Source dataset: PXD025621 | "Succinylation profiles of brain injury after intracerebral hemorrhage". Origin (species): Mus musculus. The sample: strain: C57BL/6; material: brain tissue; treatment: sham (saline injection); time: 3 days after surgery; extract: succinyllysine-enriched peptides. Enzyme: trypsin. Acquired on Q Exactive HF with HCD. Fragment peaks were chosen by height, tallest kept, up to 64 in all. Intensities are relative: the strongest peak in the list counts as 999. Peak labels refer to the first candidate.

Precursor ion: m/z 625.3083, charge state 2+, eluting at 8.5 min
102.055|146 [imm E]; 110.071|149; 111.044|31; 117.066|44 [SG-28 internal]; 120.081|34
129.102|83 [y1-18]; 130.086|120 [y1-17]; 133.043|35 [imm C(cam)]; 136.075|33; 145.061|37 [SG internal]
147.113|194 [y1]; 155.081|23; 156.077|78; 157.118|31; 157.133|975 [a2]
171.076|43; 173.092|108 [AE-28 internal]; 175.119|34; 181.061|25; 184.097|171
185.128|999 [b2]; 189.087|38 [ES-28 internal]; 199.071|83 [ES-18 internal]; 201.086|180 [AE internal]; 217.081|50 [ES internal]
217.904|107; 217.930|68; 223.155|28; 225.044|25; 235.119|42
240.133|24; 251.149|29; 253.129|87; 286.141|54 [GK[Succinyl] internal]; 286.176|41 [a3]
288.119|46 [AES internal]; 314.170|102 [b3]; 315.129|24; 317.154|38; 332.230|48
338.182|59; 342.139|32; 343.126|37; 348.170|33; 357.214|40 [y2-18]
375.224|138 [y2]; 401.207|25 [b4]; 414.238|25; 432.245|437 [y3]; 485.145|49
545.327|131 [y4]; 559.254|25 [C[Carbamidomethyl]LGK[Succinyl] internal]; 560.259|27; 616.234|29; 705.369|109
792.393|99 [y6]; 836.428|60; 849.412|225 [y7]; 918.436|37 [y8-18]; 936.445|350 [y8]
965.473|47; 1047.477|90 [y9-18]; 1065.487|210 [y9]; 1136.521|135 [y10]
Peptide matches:
  LAESGSC[Carbamidomethyl]LGK[Succinyl]K, confident, 99%
Modified residues: carbamidomethylation on C7 and succinylation on K10
Molecular formula: C51H88N14O20S
Error: +0.0 ppm
Share of listed intensity explained: 76%
Bonds covered: 9 of 10
Taxon: Mus musculus
Residues the ladder does not order: S6-C7